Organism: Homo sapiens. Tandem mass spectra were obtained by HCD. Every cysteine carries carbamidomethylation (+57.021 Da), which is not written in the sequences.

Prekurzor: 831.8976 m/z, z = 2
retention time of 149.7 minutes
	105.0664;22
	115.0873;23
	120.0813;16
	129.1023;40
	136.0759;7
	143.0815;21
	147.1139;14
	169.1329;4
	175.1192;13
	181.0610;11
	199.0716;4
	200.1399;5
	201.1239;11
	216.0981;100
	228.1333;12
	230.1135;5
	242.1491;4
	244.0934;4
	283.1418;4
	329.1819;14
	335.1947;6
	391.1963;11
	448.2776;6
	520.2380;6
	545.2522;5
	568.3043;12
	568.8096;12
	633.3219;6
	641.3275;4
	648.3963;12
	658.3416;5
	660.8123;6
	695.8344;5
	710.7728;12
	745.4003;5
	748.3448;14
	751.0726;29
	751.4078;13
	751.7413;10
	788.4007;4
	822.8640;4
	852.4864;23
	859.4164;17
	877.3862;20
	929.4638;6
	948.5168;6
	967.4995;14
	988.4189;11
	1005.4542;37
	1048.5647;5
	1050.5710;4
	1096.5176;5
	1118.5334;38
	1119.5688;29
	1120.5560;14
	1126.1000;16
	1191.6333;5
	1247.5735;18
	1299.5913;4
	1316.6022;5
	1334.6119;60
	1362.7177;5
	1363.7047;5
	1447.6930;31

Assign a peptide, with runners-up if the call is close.
SQISELQEDLESER
Estimated confidence: 0.99

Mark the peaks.
216.0981 (b(2)) | 1334.6119 (y(11)) | 1118.5334 (y(9)) | 1005.4542 (y(8)) | 1447.6930 (y(12)) | 877.3862 (y(7)) | 1247.5735 (y(10)) | 748.3448 (y(6)) | 329.1819 (b(3)) | 175.1192 (y(1)) | 988.4189 (y(8)-NH3) | 391.1963 (y(3)) | 201.1239 (internal IS) | 520.2380 (y(4)) | 633.3219 (y(5)) | 1316.6022 (y(11)-H2O) | 545.2522 (b(5)) | 658.3416 (b(6)) | 199.0716 (b(2)-NH3) | 242.1491 (internal QI)

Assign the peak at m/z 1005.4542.
m/z: 1005.4542 | Ion: y(8) | Description: the last 8 residues (QEDLESER), charge 1+